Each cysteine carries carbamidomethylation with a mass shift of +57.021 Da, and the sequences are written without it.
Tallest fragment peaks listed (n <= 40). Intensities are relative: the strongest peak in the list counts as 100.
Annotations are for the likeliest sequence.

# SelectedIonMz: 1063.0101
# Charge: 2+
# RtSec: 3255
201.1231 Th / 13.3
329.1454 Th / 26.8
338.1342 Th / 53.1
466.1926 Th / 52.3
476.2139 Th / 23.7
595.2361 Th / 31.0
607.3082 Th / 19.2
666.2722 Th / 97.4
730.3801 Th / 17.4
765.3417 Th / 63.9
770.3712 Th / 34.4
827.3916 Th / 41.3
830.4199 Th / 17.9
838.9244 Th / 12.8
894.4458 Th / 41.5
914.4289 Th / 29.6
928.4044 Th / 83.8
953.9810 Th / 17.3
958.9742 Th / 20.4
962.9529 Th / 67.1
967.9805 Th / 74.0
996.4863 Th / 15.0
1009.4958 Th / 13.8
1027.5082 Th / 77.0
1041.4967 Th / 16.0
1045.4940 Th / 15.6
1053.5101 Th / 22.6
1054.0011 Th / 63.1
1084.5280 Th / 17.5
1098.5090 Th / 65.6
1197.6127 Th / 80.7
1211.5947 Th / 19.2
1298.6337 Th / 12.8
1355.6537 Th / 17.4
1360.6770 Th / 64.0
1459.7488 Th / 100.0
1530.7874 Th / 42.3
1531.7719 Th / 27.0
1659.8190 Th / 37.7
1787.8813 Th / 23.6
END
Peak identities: 338.1342 [y_3 +FGD], 466.1926 [y_4 +Q], 595.2361 [y_5 +E], 666.2722 [y_6 +A], 765.3417 [y_7 +V], 928.4044 [y_8 +Y], 1041.4967 [y_9 +L], 1098.5090 [y_10 +G], 1211.5947 [y_11 +L], 1298.6337 [y_12 +S], 1355.6537 [y_13 +G], 962.9529 [y_17 2+], 201.1231 [b_2 +SI], 607.3082 [b_5 +YDK], 770.3712 [b_6 +Y], 827.3916 [b_7 +G], 914.4289 [b_8 +S], 1027.5082 [b_9 +L], 1084.5280 [b_10 +G], 1197.6127 [b_11 +L], 1360.6770 [b_12 +Y], 1459.7488 [b_13 +V], 730.3801 [b_13 2+], 1530.7874 [b_14 +A], 1659.8190 [b_15 +E], 830.4199 [b_15 2+], 1787.8813 [b_16 +Q], 894.4458 [b_16 2+], 967.9805 [b_17 2+ +F], 996.4863 [b_18 2+ +G], 1009.4958 [b_9-H2O], 958.9742 [b_17-H2O 2+], 1054.0011 [precursor-H2O 2+], 329.1454 [internal AEQ], 476.2139 [internal AEQF]
Proposed sequence: SIYDKYGSLGLYVAEQFGD (prob. 99%)
Modified residues: none | Chemical formula: C98H141N21O32 | Neutral mass: 2124.006 Da | Stretches of unproven order: S1-I2, Y3-K5

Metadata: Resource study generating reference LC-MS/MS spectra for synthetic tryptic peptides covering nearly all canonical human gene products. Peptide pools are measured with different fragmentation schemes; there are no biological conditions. Recorded for this sample: run type: standard. Frag. method: HCD. Origin: chemical peptide synthesis.